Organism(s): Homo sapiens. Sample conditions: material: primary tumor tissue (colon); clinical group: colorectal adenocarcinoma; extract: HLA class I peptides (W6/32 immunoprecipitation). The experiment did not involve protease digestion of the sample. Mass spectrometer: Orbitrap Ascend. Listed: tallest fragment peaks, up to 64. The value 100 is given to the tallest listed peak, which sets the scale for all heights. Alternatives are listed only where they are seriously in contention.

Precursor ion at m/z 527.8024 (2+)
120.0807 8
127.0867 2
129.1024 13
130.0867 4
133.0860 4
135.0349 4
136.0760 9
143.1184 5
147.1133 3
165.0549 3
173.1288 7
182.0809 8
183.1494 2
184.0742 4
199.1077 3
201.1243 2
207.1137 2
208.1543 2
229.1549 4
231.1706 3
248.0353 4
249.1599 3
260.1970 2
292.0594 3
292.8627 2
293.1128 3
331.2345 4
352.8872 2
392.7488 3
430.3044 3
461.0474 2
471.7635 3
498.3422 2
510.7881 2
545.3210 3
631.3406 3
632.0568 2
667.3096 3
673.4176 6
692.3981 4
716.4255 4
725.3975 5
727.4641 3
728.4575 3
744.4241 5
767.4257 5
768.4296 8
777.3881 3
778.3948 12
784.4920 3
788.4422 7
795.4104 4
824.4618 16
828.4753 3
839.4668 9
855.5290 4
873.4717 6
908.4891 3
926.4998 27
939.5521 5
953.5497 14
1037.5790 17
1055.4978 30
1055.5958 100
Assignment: KSFFDVALK
Chance of being right: 99%
Alternative assignments: none in contention
PTMs: none; Molecular formula: C51H79N11O13; Calculated monoisotopic mass: 1053.5859 Da; Mass error: +4.1 ppm; Explained intensity: 20%; Bond coverage: 7 of 8; Precursor neutral mass: 1053.590 Da; Order not fixed by the main ion series: F4-D5
Identified fragments:
147.1133	y1 +K
260.1970	y2 +L
331.2345	y3 +A
430.3044	y4 +V
692.3981	y6 +FD
839.4668	y7 +F
926.4998	y8 +S
795.4104	b7
908.4891	b8 +L
129.1024	y1-18
130.0867	y1-17
199.1077	b2-17
777.3881	b7-18
120.0807	immonium F